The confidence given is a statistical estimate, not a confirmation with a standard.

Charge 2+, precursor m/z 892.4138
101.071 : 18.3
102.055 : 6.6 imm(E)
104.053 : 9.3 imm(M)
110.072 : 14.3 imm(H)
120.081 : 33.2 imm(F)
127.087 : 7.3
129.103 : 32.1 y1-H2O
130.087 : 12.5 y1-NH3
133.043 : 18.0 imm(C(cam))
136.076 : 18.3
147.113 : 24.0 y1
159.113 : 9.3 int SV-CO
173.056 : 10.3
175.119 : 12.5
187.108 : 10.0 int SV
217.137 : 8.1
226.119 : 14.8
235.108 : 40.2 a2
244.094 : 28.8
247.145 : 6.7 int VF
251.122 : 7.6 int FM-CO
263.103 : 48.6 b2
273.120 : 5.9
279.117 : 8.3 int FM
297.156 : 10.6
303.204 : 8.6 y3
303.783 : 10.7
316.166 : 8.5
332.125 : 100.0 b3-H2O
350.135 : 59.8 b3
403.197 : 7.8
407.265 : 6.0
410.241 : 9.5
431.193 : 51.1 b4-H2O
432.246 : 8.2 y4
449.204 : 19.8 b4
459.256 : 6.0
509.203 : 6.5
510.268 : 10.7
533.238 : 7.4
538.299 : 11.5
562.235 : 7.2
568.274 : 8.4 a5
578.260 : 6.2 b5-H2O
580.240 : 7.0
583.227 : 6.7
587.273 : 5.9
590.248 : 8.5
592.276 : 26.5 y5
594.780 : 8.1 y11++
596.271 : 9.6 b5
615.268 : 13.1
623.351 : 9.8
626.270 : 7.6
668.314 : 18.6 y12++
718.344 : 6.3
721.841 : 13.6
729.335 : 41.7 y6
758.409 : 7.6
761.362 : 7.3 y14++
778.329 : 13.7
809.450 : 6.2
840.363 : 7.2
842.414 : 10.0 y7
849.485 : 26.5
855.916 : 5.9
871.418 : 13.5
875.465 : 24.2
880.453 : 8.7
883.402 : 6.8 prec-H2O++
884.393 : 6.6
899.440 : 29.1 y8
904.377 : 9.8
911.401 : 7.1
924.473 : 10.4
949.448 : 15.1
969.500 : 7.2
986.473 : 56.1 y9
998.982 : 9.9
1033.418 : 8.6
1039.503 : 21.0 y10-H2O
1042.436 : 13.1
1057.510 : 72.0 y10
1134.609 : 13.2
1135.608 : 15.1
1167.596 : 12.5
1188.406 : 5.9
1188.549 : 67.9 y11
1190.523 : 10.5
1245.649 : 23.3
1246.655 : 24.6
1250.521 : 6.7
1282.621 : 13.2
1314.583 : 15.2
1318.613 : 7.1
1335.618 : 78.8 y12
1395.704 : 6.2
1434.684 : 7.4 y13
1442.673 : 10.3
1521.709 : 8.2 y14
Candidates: {"DFSVFMASGIHC(cam)EGVK": "firm, 99%"}
Elemental formula: C78H118N20O24S2
Calculated mass: 1782.8069 Da
Explained intensity: 60%
Cleavages seen: 13 of 15
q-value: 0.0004
Neutral mass: 1782.813 Da
Order taken from the database: D1-F2, G14-V15

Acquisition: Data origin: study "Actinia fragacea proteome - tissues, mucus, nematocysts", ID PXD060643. In terms of species, the sample is from Actinia fragacea. Sample conditions: extract: SDT buffer protein extract, trypsin digest. Peptides were generated by digestion with trypsin. Peptides were fragmented with HCD and the spectra were recorded on Q Exactive HF.